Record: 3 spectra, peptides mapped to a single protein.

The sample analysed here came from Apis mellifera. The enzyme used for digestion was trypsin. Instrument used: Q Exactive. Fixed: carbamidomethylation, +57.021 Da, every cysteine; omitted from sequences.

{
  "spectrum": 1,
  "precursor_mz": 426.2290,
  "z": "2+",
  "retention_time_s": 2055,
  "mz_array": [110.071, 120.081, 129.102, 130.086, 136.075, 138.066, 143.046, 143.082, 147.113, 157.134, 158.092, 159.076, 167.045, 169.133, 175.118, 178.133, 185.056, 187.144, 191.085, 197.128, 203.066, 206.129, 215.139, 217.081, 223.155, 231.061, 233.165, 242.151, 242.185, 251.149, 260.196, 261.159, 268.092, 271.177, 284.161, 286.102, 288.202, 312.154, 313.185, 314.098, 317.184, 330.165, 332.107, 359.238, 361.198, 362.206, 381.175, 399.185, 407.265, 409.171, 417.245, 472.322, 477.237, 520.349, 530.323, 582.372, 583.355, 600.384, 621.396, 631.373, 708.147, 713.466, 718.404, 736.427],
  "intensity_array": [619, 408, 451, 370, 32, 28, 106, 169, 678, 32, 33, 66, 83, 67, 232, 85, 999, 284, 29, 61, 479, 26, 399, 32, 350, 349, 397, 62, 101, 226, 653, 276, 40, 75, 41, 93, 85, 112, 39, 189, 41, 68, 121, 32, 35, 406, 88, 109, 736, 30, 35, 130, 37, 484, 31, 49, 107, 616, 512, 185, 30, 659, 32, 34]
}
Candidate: DDTLFLK
Confidence: 99%
Alternative assignments: nothing close
Peak annotations:
* 120.081 = imm F
* 129.102 = y1-H2O+
* 130.086 = y1-NH3+
* 147.113 = y1+
* 203.066 = a2+
* 231.061 = b2+
* 242.185 = y2-H2O+
* 260.196 = y2+
* 312.154 = int DTL-H2O
* 314.098 = b3-H2O+
* 330.165 = int DTL
* 332.107 = b3+
* 362.206 = int TLF
* 407.265 = y3+
* 477.237 = int DTLF
* 520.349 = y4+
* 621.396 = y5+
* 736.427 = y6+

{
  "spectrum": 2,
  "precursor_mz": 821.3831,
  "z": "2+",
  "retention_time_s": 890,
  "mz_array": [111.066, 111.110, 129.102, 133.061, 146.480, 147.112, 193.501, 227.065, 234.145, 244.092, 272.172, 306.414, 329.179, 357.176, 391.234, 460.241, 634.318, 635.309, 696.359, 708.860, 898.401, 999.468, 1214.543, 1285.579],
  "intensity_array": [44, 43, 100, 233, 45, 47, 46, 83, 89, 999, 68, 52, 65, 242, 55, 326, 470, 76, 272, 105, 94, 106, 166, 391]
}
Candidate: DQIANTTSDYEKEK
Confidence: 99%
Alternative assignments: nothing close
Peak annotations:
* 129.102 = y1-H2O+
* 147.112 = y1+
* 227.065 = b2-NH3+
* 244.092 = b2+
* 329.179 = a3+
* 357.176 = b3+
* 696.359 = y5+
* 898.401 = y7+
* 999.468 = y8+
* 1214.543 = y10+
* 1285.579 = y11+

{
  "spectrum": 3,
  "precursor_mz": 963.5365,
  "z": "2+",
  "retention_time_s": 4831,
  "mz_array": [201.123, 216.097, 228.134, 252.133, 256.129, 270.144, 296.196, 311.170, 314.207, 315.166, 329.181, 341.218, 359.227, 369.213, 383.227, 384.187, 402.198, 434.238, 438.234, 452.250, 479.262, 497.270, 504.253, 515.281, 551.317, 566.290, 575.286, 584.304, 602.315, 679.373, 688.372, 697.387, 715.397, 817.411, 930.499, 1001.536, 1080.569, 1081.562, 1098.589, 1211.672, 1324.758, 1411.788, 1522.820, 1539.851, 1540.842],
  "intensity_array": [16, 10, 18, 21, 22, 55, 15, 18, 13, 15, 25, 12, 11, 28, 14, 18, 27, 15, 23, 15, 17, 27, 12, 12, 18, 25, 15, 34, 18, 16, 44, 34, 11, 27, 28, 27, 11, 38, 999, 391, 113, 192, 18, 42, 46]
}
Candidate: ISSVQSIIPALELANSQR
Confidence: 99%
Alternative assignments: nothing close
Peak annotations:
* 201.123 = b2+
* 216.097 = int QS
* 228.134 = int VQ
* 270.144 = b3-H2O+
* 296.196 = int SII-H2O
* 311.170 = int QSI-H2O
* 314.207 = int SII
* 315.166 = int SVQ
* 329.181 = int QSI
* 369.213 = b4-H2O+
* 402.198 = int SSVQ
* 497.270 = b5-H2O+
* 504.253 = y4+
* 515.281 = b5+
* 575.286 = y5+
* 584.304 = b6-H2O+
* 602.315 = b6+
* 688.372 = y6+
* 697.387 = b7-H2O+
* 715.397 = b7+
* 817.411 = y7+
* 930.499 = y8+
* 1001.536 = y9+
* 1080.569 = y10-H2O+
* 1081.562 = y10-NH3+
* 1098.589 = y10+
* 1211.672 = y11+
* 1324.758 = y12+
* 1411.788 = y13+
* 1522.820 = y14-NH3+
* 1539.851 = y14+
* 1540.842 = y14+ M+1

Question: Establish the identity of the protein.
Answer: Heat shock protein 60A (409384, A0A7M7R753).

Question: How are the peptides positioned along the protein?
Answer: ISSVQSIIPALELANSQR (246-263), DDTLFLK (348-354), DQIANTTSDYEKEK (371-384).

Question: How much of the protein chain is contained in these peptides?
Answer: 39 of the 570 residues, or 7%.